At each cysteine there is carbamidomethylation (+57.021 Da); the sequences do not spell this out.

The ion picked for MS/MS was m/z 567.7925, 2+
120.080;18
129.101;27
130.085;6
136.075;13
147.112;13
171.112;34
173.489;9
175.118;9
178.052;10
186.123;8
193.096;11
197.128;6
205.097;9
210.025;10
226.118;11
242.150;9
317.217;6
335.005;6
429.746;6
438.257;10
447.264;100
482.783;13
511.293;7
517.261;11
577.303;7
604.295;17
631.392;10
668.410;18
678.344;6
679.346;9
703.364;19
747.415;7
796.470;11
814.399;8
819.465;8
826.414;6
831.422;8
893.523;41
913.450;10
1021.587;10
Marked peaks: y1 (147.112), y5 (517.261), y6 (604.295), y7 (703.364), y8 (831.422), b2 (205.097), y1-H2O (129.101), y1-NH3 (130.085), y8-NH3 (814.399), y9-NH3 (913.450), immonium F (120.080)
Match: FGVQVSPSGEK (confident)
Theoretical neutral mass: 1133.5717 Da | Error: -1.1 ppm | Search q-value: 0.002 | Protein match: NADH dehydrogenase [ubiquinone] iron-sulfur protein 6, mitochondrial (Ndufs6, P52503) | Protein positions: 20-30 | Taxon: Mus musculus | Measured neutral mass: 1133.570 Da | Termini: one end was not made by the enzyme | Residues whose order the peaks leave open: F1-G2, P7-E10

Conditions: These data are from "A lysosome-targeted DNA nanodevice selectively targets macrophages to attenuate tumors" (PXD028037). The sample was obtained from Mus musculus. For digestion, trypsin was used. Acquired on Orbitrap Fusion Lumos with HCD.